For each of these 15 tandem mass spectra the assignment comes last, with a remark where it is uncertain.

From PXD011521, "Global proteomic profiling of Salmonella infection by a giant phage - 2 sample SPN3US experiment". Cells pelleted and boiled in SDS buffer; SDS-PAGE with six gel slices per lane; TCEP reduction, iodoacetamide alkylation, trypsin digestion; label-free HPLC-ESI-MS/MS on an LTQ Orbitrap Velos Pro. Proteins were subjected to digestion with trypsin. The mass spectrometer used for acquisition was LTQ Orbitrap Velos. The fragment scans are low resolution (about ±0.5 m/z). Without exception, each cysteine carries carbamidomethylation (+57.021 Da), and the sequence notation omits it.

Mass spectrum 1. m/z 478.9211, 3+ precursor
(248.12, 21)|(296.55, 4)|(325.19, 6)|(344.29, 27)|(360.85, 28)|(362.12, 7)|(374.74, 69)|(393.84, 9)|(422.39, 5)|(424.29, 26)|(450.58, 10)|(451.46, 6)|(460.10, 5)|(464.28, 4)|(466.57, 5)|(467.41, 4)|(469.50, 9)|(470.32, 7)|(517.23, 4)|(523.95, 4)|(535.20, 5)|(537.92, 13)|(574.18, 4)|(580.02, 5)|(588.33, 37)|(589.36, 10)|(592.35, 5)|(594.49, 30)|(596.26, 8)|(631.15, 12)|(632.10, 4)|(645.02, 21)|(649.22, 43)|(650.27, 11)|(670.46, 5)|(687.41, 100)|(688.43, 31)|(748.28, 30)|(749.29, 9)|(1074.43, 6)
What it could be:
- [Formyl]-YGSGAAGGVVNIITK (prob. 70%)
- YGS[Formyl]GAAGGVVNIITK (prob. 20%)
The site of the modification is ambiguous.
Annotation (best match):
ion	m/z
y2	248.12
b7²⁺	296.55
b8²⁺	325.19
y6²⁺	344.29
b9²⁺	374.74
y7²⁺	393.84
y8²⁺	422.39
b10²⁺	424.29
y9²⁺	450.58
b5	464.28
b6-H2O	517.23
b6	535.20
b12²⁺	537.92
b7-H2O	574.18
y5	588.33
y5+i	589.36
b7	592.35
b13²⁺	594.49
b8-H2O	631.15
b8-H2O+i	632.10
b14²⁺	645.02
b8	649.22
b8+i	650.27
y6-NH3	670.46
y6	687.41
y6+i	688.43
b9	748.28
b9+i	749.29
b12	1074.43

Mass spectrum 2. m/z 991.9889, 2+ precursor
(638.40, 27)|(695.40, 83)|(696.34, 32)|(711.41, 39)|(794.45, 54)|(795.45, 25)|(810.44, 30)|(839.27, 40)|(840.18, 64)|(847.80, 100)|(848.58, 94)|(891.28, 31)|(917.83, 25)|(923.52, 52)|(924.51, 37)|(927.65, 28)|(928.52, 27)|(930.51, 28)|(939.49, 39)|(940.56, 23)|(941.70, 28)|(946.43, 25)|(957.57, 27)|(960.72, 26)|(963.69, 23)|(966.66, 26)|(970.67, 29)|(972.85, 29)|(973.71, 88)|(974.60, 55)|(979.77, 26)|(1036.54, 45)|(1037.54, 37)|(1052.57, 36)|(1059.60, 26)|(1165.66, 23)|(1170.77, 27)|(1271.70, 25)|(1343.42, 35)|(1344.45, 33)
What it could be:
- WTPIM[Oxidation]STLLEVGYDNVK as its M+1 isotope (prob. 55%)
- WTPIM[Oxidation]STLLEVGYDN[Deamidated]VK (prob. 10%)
Deamidation and a 13C precursor both add about 1 Da.
Annotation (best match):
ion	m/z
y5	638.40
y6	695.40
y6+i	696.34
y7	794.45
y7+i	795.45
y8	923.52
y8+i	924.51
b8	946.43
y9	1036.54
y9+i	1037.54
b9	1059.60

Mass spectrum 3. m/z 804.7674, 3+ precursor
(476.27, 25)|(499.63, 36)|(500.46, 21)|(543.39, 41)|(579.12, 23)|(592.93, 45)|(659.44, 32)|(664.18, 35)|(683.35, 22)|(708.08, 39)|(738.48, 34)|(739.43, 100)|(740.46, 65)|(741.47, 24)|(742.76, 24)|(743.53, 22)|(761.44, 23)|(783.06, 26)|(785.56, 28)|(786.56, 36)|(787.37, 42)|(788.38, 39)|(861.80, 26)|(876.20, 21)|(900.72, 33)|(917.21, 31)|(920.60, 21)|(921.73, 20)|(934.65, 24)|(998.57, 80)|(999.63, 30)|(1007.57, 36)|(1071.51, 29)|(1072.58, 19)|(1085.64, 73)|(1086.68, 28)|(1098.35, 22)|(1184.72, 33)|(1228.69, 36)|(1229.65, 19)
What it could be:
- IAQADALLM[Oxidation]QLE[Methyl]SPLESVLAAAK (prob. 40%)
Annotation:
ion	m/z
y11²⁺	543.39
b11²⁺	592.93
y7	659.44
b12²⁺	664.18
b7	683.35
b13²⁺	708.08
y10	998.57
y10+i	999.63
b10	1071.51
b10+i	1072.58
y11	1085.64
y11+i	1086.68
b21²⁺	1098.35
b11	1184.72
y12	1228.69
y12+i	1229.65

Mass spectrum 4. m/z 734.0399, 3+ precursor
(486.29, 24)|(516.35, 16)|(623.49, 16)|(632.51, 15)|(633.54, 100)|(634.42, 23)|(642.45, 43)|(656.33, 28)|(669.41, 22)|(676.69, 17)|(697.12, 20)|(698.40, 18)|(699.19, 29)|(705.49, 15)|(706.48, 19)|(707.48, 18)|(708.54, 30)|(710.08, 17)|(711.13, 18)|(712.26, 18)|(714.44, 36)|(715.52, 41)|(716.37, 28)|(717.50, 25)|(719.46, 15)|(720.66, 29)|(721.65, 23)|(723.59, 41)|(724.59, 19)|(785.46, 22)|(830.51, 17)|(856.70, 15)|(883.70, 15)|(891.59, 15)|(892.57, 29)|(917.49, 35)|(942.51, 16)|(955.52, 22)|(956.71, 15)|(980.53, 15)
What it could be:
- VLDWAAEGLN[Deamidated]NVSVSQVELR (prob. 40%)
- VLDWAAEGLNN[Deamidated]VSVSQVELR (prob. 40%)
The site of the modification is ambiguous.
Annotation (best match):
ion	m/z
y4	516.35
y11²⁺	623.49
b12-H2O²⁺	633.54
b12²⁺	642.45
b6	656.33
y13²⁺	708.54
b7	785.46
y7	830.51
b17²⁺	892.57
y8	917.49
b9	955.52
b9+i	956.71

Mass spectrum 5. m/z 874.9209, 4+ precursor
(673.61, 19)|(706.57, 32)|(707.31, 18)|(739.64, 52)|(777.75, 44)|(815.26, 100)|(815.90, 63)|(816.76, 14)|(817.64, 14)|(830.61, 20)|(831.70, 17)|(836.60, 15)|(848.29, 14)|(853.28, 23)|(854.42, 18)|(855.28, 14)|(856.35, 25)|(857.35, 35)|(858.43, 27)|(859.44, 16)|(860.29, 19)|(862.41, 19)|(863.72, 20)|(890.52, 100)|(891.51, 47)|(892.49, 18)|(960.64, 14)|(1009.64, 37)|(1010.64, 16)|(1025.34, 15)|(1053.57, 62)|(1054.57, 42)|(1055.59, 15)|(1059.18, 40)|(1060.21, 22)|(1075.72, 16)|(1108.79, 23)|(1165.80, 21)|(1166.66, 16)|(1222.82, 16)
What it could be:
- GQDDAIMEQ[Deamidated]HHIAPIDM[Oxidation]VVVNLYPFAETVAR (prob. 20%)
- GQ[Deamidated]DDAIM[Oxidation]EQHHIAPIDMVVVNLYPFAETVAR (prob. 20%)
- GQ[Deamidated]DDAIMEQHHIAPIDM[Oxidation]VVVNLYPFAETVAR (prob. 15%)
- GQDDAIMEQHHIAPIDM[Oxidation]VVVN[Deamidated]LYPFAETVAR (prob. 10%)
The site of the modification is ambiguous.
Annotation (best match):
ion	m/z
b21³⁺	777.75
b8	860.29
y8	890.52
y8+i	891.51
b17²⁺	960.64
y9	1053.57
y9+i	1054.57
b22²⁺	1222.82

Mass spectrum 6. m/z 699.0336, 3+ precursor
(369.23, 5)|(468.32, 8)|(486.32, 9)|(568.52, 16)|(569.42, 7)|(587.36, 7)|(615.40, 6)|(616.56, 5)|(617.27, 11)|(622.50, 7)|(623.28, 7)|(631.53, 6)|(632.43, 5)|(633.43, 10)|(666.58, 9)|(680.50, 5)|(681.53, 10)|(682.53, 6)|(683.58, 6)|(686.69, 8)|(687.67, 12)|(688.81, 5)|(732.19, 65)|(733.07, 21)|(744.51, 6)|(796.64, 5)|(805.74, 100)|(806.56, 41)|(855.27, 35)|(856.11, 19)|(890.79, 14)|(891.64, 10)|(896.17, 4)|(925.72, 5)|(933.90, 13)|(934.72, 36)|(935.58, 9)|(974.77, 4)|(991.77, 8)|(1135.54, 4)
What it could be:
- LN[Deamidated]SAVFPSAQGGPLMHVIAGK (prob. 65%)
- LNSAVFPSAQ[Deamidated]GGPLMHVIAGK (prob. 15%)
The site of the modification is ambiguous.
Annotation (best match):
ion	m/z
b4-H2O	369.23
b5-H2O	468.32
b5	486.32
b6-H2O	615.40
y19³⁺	623.28
b6	633.43
y14²⁺	683.58
y15²⁺	732.19
y16²⁺	805.74
y17²⁺	855.27
y18²⁺	890.79
y19²⁺	933.90
y20²⁺	991.77

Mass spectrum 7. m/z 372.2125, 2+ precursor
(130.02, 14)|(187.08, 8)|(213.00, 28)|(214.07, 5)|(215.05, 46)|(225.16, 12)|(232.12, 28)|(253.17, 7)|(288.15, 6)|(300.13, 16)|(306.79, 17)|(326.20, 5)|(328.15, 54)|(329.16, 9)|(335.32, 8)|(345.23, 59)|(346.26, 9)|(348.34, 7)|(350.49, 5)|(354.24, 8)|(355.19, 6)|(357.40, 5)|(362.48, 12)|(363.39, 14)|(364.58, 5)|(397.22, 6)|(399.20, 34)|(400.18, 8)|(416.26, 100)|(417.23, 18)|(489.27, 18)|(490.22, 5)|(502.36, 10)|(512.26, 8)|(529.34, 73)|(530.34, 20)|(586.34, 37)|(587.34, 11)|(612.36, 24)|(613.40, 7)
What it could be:
- [Delta:H(2)C(2)]-MGLALGR (prob. 85%)
Matched intensity: 70%; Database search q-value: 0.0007
Annotation:
ion	m/z
a1	130.02
a2	187.08
b2	215.05
y2	232.12
a3	300.13
b3	328.15
y3	345.23
precursor-H2O²⁺	363.39
b4	399.20
b4+i	400.18
y4	416.26
y4+i	417.23
y5	529.34
y5+i	530.34
y6	586.34
y6+i	587.34

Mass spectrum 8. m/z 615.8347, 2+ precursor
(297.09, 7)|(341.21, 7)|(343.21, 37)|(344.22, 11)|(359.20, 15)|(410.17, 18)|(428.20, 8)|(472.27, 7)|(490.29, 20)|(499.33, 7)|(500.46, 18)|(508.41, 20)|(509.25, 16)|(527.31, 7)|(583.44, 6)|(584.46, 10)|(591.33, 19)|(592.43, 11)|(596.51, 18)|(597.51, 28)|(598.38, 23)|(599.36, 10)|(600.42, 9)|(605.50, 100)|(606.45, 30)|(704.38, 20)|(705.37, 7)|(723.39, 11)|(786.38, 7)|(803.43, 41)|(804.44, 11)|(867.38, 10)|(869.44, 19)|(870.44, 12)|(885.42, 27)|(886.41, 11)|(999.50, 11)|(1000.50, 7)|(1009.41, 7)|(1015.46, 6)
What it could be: no reliable match

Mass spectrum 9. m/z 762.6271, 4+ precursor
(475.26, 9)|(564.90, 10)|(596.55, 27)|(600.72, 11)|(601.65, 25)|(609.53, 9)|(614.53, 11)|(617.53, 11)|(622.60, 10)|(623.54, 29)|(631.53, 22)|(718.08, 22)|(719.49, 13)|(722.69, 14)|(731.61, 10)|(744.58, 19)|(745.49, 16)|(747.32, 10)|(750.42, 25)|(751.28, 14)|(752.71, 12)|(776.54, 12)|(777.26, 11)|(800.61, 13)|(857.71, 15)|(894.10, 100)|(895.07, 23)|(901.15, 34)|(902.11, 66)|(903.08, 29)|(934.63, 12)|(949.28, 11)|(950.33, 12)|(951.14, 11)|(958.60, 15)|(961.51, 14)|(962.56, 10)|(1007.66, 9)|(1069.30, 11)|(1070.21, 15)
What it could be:
- VKNELSQYGILPEEWGGESQFVH[Oxidation]VSAK (prob. 20%)
- VKNELSQYGILPEEW[Oxidation]GGESQFVHVSAK (prob. 5%)
The site of the modification is ambiguous.
Annotation (best match):
ion	m/z
b11²⁺	623.54
y12²⁺	631.53
b15²⁺	894.10
y16²⁺	902.11
y17²⁺	958.60

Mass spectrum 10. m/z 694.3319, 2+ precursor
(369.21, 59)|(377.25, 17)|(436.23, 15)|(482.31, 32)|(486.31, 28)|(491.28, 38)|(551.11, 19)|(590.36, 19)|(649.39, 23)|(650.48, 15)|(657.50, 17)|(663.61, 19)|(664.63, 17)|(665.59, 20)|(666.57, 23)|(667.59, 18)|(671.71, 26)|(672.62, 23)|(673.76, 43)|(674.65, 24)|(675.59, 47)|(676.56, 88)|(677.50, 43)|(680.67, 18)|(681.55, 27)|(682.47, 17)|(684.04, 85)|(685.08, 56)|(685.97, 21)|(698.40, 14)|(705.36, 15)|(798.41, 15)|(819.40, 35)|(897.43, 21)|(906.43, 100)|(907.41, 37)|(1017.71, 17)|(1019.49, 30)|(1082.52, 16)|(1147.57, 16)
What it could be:
- [Delta:H(2)C(2)]-VDQLSNDVNAMR (prob. 85%)
Matched intensity: 37%; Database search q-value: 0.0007
Annotation:
ion	m/z
b3	369.21
y3	377.25
b4	482.31
y4	491.28
y5	590.36
y6	705.36
b7	798.41
y7	819.40
b8	897.43
y8	906.43
y8+i	907.41
y9	1019.49
b10	1082.52
y10	1147.57

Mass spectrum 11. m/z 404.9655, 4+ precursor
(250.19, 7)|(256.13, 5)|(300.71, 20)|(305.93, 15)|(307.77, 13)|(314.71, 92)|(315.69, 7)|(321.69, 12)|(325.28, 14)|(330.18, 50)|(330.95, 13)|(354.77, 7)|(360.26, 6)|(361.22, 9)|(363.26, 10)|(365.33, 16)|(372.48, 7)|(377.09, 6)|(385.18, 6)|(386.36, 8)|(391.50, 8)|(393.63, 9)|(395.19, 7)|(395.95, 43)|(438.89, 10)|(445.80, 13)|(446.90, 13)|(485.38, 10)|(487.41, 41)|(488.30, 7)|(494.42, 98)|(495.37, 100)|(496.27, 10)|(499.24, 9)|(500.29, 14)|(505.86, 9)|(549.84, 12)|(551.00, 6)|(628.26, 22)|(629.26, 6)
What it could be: none found

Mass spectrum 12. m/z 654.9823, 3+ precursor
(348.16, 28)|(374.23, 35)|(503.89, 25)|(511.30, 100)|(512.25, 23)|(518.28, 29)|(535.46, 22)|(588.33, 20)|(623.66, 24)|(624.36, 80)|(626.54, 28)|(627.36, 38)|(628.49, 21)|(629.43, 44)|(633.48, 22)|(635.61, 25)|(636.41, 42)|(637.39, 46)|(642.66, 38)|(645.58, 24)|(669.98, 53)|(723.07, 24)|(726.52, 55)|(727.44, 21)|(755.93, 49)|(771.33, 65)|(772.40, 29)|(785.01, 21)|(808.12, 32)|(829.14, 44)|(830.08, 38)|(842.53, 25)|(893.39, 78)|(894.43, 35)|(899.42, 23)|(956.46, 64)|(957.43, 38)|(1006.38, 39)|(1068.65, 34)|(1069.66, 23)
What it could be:
- SAM[Oxidation]VLEDMIGQFLYNSK as its M+1 isotope (prob. 95%)
Matched intensity: 59%; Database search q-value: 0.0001
Annotation:
ion	m/z
y3	348.16
b9²⁺	503.89
y4	511.30
y4+i	512.25
b5	518.28
y9²⁺	535.46
y5	624.36
b12²⁺	669.98
y12²⁺	723.07
b13²⁺	726.52
y6	771.33
y6+i	772.40
b14²⁺	808.12
y14²⁺	829.14
b8	893.39
b8+i	894.43
y7	899.42
y8	956.46
y8+i	957.43
b9	1006.38

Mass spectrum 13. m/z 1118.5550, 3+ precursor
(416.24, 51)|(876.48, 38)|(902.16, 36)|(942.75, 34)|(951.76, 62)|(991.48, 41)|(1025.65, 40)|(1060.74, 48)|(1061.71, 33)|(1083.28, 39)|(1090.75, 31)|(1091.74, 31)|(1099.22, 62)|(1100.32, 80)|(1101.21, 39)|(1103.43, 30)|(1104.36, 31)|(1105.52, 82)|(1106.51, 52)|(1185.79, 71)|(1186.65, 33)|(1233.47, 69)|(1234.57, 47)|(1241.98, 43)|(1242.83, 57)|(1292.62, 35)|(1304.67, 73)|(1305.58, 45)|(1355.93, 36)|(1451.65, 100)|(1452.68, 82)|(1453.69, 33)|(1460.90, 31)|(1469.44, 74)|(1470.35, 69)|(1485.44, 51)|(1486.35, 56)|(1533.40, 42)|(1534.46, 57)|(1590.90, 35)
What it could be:
- GLNVMQNLLTAHPDVQAVFAQNDEM[Oxidation]ALGALR as its M+1 isotope (prob. 75%)
Annotation:
ion	m/z
y4	416.24
y8	876.48
b17²⁺	902.16
b18²⁺	951.76
y9	991.48
b20²⁺	1060.74
y30³⁺ or y20²⁺	1099.22
y10	1105.52
y10+i	1106.51
y22²⁺	1185.79
y11	1233.47
y11+i	1234.57
y23²⁺	1241.98
b12	1292.62
y12	1304.67
y12+i	1305.58
y25²⁺	1355.93
y13	1451.65
y13+i	1452.68
b27²⁺	1469.44
y27²⁺	1485.44
b29²⁺	1533.40

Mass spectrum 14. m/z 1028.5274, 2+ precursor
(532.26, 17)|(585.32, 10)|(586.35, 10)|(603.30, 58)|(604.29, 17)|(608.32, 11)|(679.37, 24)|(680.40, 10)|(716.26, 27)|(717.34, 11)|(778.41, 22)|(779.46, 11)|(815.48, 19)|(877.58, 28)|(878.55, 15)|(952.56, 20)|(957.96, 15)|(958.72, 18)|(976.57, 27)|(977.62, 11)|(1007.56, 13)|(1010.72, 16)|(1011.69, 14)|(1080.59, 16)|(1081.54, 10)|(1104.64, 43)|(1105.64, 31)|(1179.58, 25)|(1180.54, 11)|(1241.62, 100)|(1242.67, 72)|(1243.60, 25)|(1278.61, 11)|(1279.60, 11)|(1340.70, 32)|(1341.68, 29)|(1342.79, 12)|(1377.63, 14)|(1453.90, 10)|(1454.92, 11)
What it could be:
- [Delta:H(2)C(2)]-DFNEALVHQVVVAYAAGAR (prob. 90%)
Matched intensity: 88%; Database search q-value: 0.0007
Annotation:
ion	m/z
b4	532.26
b5-H2O	585.32
b5	603.30
b5+i	604.29
y6	608.32
y7	679.37
y7+i	680.40
b6	716.26
b6+i	717.34
y8	778.41
y8+i	779.46
b7	815.48
y9	877.58
y9+i	878.55
b8	952.56
y18²⁺	957.96
y10	976.57
y10+i	977.62
b9	1080.59
b9+i	1081.54
y11	1104.64
y11+i	1105.64
b10	1179.58
b10+i	1180.54
y12	1241.62
y12+i	1242.67
b11	1278.61
b11+i	1279.60
y13	1340.70
y13+i	1341.68
b12	1377.63
y14	1453.90
y14+i	1454.92

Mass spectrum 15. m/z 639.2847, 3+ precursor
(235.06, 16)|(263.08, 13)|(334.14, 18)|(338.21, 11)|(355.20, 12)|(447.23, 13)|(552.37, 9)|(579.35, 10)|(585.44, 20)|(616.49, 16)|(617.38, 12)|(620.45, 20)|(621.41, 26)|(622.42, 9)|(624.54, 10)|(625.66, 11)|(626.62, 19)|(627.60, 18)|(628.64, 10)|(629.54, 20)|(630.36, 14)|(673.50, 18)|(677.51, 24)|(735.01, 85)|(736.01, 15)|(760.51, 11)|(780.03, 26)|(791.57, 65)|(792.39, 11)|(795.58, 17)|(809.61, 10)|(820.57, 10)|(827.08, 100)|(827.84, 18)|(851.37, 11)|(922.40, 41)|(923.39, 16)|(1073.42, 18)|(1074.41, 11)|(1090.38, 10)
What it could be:
- DFALDALCFHYQQMR as its M+1 isotope (prob. 50%)
- DFALDALCFHYQQ[Deamidated]MR (prob. 10%)
- DFALDALCFHYQ[Deamidated]QMR (prob. 10%)
Deamidation and a 13C precursor both add about 1 Da.
Annotation (best match):
ion	m/z
a2	235.06
b2	263.08
b3	334.14
b4	447.23
y8²⁺	585.44
y10²⁺ or b11²⁺	677.51
y11²⁺	735.01
y12²⁺	791.57
y13²⁺	827.08